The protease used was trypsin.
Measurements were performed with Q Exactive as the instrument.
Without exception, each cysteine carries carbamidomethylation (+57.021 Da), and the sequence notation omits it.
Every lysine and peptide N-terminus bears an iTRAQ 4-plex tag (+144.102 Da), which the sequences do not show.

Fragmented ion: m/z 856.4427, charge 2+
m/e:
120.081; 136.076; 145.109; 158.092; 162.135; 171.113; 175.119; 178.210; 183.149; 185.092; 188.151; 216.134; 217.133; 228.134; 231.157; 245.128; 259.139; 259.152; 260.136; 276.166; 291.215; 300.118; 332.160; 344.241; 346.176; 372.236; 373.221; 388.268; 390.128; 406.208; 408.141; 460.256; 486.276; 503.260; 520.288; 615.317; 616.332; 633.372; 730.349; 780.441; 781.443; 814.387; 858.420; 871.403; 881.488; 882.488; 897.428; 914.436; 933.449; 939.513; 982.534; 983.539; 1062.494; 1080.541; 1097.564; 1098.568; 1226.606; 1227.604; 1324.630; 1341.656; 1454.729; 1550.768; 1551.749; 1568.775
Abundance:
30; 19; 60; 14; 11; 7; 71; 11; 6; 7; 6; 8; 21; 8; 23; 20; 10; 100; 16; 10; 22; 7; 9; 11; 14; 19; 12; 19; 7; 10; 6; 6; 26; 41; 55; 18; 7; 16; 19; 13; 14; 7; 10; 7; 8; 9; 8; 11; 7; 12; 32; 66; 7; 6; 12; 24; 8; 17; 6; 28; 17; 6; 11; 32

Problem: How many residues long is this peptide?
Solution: The peptide has 13 residues.

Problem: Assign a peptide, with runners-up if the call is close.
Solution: NLNEDTTFLPFTR
Confidence in the match: 0.99

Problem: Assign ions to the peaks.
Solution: y1 at 175.119, y2 at 276.166, y4 at 520.288, y5 at 633.372, y6 at 780.441, y7 at 881.488, y8 at 982.534, y9 at 1097.564, y10 at 1226.606, b1 at 259.152, b2 at 372.236, b3 at 486.276, b4 at 615.317, b5 at 730.349, y1-NH3 at 158.092, y2-NH3 at 259.139, y3-NH3 at 406.208, y4-NH3 at 503.260, y9-NH3 at 1080.541, b7-H2O at 914.436, b8-NH3 at 1062.494, a1 at 231.157, a2 at 344.241, internal PF-CO at 217.133, internal LN at 228.134, internal PF at 245.128, internal PFT at 346.176, imm. F at 120.081, cleaved tag at 145.109

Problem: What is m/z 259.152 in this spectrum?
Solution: The peak at m/z 259.152 belongs to b1, i.e. the first residue (N), charge 1+.

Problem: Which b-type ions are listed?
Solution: b1, b2, b3, b4 and b5.

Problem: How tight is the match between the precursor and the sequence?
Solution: By calculation the m/z is 856.4422, which means an error of +0.6 ppm.